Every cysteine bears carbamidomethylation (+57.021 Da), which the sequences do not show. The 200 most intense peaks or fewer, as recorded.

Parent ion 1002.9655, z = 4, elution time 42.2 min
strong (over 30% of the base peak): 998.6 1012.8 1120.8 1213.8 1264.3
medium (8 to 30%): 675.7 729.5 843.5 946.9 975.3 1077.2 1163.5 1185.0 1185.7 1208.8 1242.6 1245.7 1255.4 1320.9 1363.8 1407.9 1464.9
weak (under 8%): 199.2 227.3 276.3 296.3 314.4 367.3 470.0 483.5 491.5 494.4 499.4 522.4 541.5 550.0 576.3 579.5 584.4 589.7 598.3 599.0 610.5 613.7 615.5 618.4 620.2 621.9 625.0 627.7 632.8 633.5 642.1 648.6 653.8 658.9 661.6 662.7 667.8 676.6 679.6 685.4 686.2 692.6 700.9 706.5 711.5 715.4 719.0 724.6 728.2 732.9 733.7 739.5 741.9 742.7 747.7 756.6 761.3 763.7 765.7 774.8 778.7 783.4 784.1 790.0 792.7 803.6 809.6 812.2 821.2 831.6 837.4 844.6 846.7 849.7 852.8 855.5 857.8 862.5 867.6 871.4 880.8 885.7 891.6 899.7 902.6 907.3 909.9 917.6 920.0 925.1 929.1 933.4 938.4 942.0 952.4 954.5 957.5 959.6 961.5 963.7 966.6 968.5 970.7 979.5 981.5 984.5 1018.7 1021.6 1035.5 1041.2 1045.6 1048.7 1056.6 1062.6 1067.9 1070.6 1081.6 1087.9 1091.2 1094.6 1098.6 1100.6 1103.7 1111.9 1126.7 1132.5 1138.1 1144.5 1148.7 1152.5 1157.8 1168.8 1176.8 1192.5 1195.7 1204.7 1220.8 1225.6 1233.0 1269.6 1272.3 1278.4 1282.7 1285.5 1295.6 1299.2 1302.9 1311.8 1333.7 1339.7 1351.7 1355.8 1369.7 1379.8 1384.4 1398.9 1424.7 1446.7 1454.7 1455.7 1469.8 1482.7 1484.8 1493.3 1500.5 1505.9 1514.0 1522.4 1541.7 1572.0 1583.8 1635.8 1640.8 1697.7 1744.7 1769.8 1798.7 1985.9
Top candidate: IISAHGCKVDNSSLTGESEPQTRSPDCTHDNPLETR
Conf.: firm
Mods: only the fixed ones | Bond coverage: 21 of 35 | Protein match: Sodium/potassium-transporting ATPase subunit alpha (ATP1A3, A0ABM5ETC5) | Residues the ladder does not order: S3-H5, G6-C7, P20-Q21, T22-D26, C27-T28, H29-D30, P32-E34, T35-R36
Peak labels: 1264.3 [y22++], 1213.8 [y21++], 1012.8 [y17++], 998.6 [p-H2O++++], 1120.8 [y19++], 1320.9 [y23++], 1163.5 [y31+++], 729.5 [y6], 1255.4 [y22-H2O++ or y22-NH3++], 1242.6 [y10], 1464.9 [y26++], 843.5 [y22+++], 1077.2 [y18++], 1407.9 [y25++], 1185.0 [y20++], 1522.4 [y27++], 1081.6 [b10], 199.2 [a2], 276.3 [y2], 981.5 [y8], 1482.7 [b14], 1195.7 [b11], 966.6 [b9], 615.5 [y5], 522.4 [b5], 929.1 [b18++], 867.6 [b8], 227.3 [b2], 1369.7 [b13], 1798.7 [y15], 739.5 [b7], 1985.9 [b19], 1282.7 [b12]

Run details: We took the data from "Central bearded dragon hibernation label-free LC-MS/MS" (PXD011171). The origin of the sample is Pogona vitticeps. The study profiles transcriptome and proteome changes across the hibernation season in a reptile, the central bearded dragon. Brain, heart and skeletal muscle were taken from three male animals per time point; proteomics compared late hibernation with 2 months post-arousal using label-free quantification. Proteolytic enzyme: trypsin. The measurements were made on Orbitrap Fusion Lumos. Fragment masses are of low resolution, good to about 0.5 m/z.